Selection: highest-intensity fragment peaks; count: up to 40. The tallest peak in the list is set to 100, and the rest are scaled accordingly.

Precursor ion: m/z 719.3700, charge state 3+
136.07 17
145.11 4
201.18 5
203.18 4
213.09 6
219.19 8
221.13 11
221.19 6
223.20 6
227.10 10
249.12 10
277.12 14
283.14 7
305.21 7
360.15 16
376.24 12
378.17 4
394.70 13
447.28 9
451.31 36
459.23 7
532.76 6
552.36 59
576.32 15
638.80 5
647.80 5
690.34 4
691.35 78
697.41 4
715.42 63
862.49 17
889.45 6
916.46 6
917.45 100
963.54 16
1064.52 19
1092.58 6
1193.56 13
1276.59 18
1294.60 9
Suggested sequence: (itraq8)-AAEDPEFETFYTK(itraq8)
Estimated confidence: very high, 99%
Mods: an iTRAQ 8-plex tag on the N-terminus and an iTRAQ 8-plex tag on K13
Monoisotopic mass: 2155.0935 Da
Share of listed intensity explained: 86%
Bonds covered: 11 of 12
Taxon: Phaeodactylum tricornutum
Annotated peaks: 136.07: imm Y, 213.09: internal DP, 221.13: internal TF-28, 227.10: internal PE, 249.12: internal TF, 277.12: internal EF, 360.15: internal FET-18, 376.24: b1, 378.17: internal FET, 447.28: b2, 451.31: y1, 552.36: y2, 576.32: b3, 691.35: b4, 697.41: y3-18, 715.42: y3, 862.49: y4, 889.45: a6, 917.45: b6, 963.54: y5, 1064.52: b7, 1092.58: y6, 1193.56: b8, 1276.59: b9-18, 1294.60: b9

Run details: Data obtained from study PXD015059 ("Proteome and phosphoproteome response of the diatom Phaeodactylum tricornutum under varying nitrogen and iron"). Taxon: Phaeodactylum tricornutum. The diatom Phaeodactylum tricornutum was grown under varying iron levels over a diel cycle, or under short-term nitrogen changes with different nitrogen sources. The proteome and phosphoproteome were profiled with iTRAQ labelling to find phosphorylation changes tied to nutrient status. Recorded for this sample: material: cells. The digestion used trypsin. Mass spectrometer used: LTQ Orbitrap Velos.